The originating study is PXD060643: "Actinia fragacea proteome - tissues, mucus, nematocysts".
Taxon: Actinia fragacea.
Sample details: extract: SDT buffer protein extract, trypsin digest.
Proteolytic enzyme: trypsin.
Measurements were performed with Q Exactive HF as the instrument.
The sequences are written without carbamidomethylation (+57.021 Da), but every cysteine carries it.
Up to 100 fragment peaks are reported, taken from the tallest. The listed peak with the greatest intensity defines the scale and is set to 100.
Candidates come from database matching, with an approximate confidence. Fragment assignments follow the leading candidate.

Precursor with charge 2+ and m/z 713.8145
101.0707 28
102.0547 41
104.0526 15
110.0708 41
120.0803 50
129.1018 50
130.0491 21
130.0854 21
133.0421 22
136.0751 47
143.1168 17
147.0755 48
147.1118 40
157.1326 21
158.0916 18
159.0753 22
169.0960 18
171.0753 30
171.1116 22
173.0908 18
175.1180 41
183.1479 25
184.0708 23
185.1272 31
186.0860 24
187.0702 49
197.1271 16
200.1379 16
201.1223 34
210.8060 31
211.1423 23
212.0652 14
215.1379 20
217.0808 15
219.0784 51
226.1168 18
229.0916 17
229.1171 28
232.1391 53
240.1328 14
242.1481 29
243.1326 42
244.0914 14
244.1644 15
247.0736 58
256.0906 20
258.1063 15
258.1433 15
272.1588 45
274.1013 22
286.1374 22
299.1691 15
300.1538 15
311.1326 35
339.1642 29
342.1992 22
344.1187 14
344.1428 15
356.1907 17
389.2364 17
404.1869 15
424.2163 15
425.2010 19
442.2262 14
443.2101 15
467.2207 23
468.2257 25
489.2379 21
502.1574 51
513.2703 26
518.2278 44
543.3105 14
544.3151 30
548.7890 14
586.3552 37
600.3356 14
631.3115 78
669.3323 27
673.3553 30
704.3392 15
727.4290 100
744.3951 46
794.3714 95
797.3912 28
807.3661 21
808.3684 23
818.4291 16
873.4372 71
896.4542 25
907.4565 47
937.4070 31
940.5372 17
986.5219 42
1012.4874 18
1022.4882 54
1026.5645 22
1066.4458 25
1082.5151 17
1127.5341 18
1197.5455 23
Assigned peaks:
* 794.3714 = y7+
* 631.3115 = y6+
* 1022.4882 = y9+
* 232.1391 = y2+
* 502.1574 = b5-H2O+
* 187.0702 = b2+
* 136.0751 = Imm-Y
* 907.4565 = y8+
* 518.2278 = y5+
* 175.1180 = y1+
* 102.0547 = a1+
* 159.0753 = a2+
* 274.1013 = b3+
* 256.0906 = b3-H2O+
* 158.0916 = y1-NH3+
* 404.1869 = y4+
* 104.0526 = Imm-M
* 344.1187 = NGDG internal
Candidate: EGSMDLYINGDGR
Certainty: confident, 99%
Mods: none; Molecular formula: C58H91N17O23S; Monoisotopic mass: 1425.6194 Da; Mass error: -3.5 ppm; Share of listed intensity explained: 25%; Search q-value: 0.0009; Observed mass: 1425.614 Da; Order taken from the database: E1-G2, G10-D11